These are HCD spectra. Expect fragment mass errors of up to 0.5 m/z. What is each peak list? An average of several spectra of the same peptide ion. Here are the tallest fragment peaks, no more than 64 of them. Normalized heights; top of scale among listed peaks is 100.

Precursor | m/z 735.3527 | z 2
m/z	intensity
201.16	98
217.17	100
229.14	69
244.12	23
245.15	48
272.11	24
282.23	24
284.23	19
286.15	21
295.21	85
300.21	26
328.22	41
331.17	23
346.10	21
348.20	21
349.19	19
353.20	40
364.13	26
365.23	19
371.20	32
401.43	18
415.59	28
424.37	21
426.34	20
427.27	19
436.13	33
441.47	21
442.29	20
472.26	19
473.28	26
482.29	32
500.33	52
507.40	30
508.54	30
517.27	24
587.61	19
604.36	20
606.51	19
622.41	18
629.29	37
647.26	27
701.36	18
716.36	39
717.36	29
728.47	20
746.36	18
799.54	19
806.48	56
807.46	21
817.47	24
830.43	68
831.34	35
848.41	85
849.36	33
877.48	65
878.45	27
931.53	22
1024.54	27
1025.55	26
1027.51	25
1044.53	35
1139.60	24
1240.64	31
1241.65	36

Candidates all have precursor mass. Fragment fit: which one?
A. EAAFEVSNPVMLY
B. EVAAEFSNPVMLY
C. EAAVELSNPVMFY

B
Matched b and y fragment ions: 8 for A, 11 for B and 4 for C.

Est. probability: 0.99
Ions assigned: 295.21: y2, 426.34: y3, 622.41: y5, 1241.65: y11, 229.14: b2, 300.21: b3, 371.20: b4, 500.33: b5, 647.26: b6, 848.41: b8, 1044.53: b10, 604.36: y5-H2O, 282.23: b3-H2O, 353.20: b4-H2O, 482.29: b5-H2O, 629.29: b6-H2O, 716.36: b7-H2O, 830.43: b8-H2O, 1027.51: b10-NH3, 201.16: a2, 272.11: a3, 472.26: a5, 831.34: b8-H2O iso1, 849.36: b8 iso1